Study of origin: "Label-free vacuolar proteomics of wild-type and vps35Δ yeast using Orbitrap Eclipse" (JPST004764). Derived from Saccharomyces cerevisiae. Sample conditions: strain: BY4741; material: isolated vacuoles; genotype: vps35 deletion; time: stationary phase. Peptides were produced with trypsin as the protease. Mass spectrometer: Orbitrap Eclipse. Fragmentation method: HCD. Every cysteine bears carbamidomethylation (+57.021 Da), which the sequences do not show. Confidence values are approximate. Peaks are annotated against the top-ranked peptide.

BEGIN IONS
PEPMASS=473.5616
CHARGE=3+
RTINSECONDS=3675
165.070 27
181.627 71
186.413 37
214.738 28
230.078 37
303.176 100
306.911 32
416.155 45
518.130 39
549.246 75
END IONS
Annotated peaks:
230.08	b(2)
303.18	y(2)
416.16	b(3)
549.25	y(4)
First choice: DNWVIEIMDQR
ID confidence: fairly confident, 90%
Mods: none
Formula: C61H95N17O20S
Share of listed intensity explained: 52%
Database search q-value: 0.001
Protein match: Dolichyl-phosphate-mannose--protein mannosyltransferase 2 (PMT2, P31382)
Residues: 456-466
Species: Saccharomyces cerevisiae
Precursor neutral mass: 1417.663 Da
Residues whose order the peaks leave open: D1-N2, V4-I7, M8-D9, Q10-R11